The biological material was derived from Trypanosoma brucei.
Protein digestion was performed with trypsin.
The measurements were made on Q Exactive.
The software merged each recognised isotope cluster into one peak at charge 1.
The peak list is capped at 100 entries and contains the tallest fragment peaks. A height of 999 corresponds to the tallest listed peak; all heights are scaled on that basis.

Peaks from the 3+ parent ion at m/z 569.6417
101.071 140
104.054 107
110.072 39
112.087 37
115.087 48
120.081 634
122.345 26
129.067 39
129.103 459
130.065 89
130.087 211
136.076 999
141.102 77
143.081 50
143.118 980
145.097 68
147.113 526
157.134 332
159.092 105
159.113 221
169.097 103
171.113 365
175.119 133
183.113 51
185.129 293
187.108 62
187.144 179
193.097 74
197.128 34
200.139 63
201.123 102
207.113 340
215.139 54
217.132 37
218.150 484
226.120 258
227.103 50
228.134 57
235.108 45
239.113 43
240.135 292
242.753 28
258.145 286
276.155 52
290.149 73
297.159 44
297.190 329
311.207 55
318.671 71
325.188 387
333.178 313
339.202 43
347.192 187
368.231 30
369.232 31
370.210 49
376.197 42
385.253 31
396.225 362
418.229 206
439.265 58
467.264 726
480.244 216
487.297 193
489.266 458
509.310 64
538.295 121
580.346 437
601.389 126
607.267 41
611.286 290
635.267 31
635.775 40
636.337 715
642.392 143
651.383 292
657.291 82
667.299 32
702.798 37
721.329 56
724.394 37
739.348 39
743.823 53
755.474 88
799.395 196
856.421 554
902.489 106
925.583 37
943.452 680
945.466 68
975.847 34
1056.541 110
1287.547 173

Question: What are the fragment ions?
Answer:
y1: 147.11
y2: 276.16
y3: 347.19
y4: 418.23
y5: 489.27
y6: 636.34
y6^2+: 318.67
y7: 799.40
y8: 856.42
y9: 943.45
y10: 1056.54
b2: 185.13
b6: 509.31
b7: 580.35
b8: 651.38
y1-H2O: 129.10
y1-NH3: 130.09
y2-H2O: 258.15
a2: 157.13
internal-AG-CO: 101.07
internal-AA-CO: 115.09
internal-AG: 129.07
internal-AP-CO: 141.10
internal-AA: 143.08
internal-VA-CO: 143.12
internal-AP: 169.10
internal-VA: 171.11
internal-LS-H2O: 183.11
internal-LS: 201.12
internal-PAG: 226.12
internal-AGV: 228.13
internal-APA: 240.14
internal-FAA: 290.15
internal-PAGV: 325.19
internal-PAGVA: 396.23
internal-PAGVAA: 467.26
Imm-F: 120.08
Imm-Y: 136.08

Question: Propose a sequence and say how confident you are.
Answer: IAPAGVAALSGYFAAAEK, probability 99%

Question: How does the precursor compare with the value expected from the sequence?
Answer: Theoretical m/z = 569.6419, thus error = -0.4 ppm.